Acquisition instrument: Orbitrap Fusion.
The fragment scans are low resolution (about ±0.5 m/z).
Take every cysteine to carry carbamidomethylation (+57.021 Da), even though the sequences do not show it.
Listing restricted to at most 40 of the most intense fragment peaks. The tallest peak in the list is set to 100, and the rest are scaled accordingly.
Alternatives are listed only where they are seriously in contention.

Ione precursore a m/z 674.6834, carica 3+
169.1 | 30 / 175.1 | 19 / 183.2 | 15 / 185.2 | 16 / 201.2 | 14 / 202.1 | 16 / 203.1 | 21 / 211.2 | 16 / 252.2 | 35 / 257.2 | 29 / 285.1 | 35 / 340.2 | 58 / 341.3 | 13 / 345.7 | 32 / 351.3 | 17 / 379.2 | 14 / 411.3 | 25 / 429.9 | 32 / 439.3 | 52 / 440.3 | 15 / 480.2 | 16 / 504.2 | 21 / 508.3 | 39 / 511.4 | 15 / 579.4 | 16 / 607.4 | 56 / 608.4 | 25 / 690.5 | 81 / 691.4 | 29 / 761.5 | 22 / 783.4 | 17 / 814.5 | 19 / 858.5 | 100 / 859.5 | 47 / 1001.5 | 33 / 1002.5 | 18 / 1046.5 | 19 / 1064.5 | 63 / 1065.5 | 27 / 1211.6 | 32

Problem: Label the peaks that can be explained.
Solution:
y2	252.2
y3	351.3
y6	690.5
y6²⁺	345.7
y7	761.5
y8	858.5
y8²⁺	429.9
y9²⁺	511.4
b2	202.1
b7	783.4
b9	1001.5
y4 or b4-H2O	480.2
y6 13C	691.4
y8 13C	859.5
b9 13C	1002.5

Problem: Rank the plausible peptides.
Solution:
* SNCK(+8)PSTFAYPAPLEVPK(+8)	99%

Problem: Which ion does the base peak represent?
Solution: The peak at m/z 858.5 comes from y8, that is, the last 8 residues (PAPLEVPK), charge 1+.